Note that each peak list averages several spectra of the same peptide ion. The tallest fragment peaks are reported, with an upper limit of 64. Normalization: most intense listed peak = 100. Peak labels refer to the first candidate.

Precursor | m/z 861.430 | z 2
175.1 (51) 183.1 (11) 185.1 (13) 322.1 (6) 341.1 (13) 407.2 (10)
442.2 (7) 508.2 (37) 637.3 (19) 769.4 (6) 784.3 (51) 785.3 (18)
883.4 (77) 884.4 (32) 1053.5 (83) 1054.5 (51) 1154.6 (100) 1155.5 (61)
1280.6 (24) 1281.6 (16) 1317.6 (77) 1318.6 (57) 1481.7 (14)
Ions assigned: y1 +R at 175.1, y4 +AFD at 508.2, y5 +E at 637.3, y6 +F at 784.3, y7 +V at 883.4, y7++ at 442.2, y9 +GI at 1053.5, y10 +T at 1154.6, y11 +Y at 1317.6, y6 iso1 at 785.3, y7 iso1 at 884.4, y9 iso1 at 1054.5, y10 iso1 at 1155.5, y11 iso1 at 1318.6
Candidates:
  GLAYYTGIVFEAFDR	99%
Modifications: none
Elemental formula: C82H116N18O23
Monoisotopic mass: 1720.8461 Da
Backbone bonds with an ion: 8 of 14

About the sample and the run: Derived from Zea mays. The spectra were recorded with HCD fragmentation. Fragment m/z values are accurate only to about 0.5.